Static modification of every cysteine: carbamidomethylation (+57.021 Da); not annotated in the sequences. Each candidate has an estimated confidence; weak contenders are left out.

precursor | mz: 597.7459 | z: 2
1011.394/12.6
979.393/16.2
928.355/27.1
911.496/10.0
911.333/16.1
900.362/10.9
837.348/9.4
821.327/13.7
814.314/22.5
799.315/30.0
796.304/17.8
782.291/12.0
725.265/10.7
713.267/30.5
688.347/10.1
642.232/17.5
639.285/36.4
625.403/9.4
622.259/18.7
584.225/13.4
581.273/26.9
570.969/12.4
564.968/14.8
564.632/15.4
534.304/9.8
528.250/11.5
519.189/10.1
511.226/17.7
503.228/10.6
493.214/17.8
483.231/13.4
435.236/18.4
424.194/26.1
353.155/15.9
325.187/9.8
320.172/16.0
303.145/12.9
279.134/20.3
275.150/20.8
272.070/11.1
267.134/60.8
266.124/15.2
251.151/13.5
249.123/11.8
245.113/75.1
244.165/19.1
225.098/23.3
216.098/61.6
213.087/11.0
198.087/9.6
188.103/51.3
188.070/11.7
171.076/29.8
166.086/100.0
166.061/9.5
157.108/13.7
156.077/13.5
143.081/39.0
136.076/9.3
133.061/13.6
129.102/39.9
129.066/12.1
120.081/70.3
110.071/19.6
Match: NTASHQCETF
Certainty: secure
PTMs: only the fixed ones
Formula: C48H71N15O19S
Precursor error: +0.1 ppm
Share of listed intensity explained: 52%
Cleavages seen: 7 of 9
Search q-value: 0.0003
Protein match: Papilin (mig-6, O76840)
Location: 1523-1532
Organism: Caenorhabditis elegans
Fragment annotation: 166.086 -> y1; 120.081 -> imm F; 216.098 -> b2; 267.134 -> y2; 188.103 -> a2; 639.285 -> b6; 799.315 -> b7; 928.355 -> b8; 424.194 -> int ASHQ; 225.098 -> int SH; 110.071 -> imm H; 622.259 -> b6-NH3; 493.214 -> b5-H2O; 511.226 -> b5; 979.393 -> y8; 911.333 -> b8-NH3; 353.155 -> int SHQ; 266.124 -> int HQ; 821.327 -> y6; 483.231 -> a5; 1011.394 -> b9-H2O; 782.291 -> b7-NH3; 249.123 -> y2-H2O; 900.362 -> a8; 519.189 -> int QCET; 198.087 -> b2-H2O

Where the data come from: This sample is of Caenorhabditis elegans origin. Recorded for this sample: strain: syp-4::ha(ie29); gfp::cosa-1(meIs8); genotype: HA-tagged SYP-4, GFP-tagged COSA-1; material: meiotic nuclei from germline; time: young adult (48 hours after L1); medium: peptone-enriched nematode growth medium with E. coli OP50; treatment: bait: anti-HA antibody (SYP-4::HA); extract: anti-HA immunoprecipitation, in-gel digestion. Digestion was done with chymotrypsin.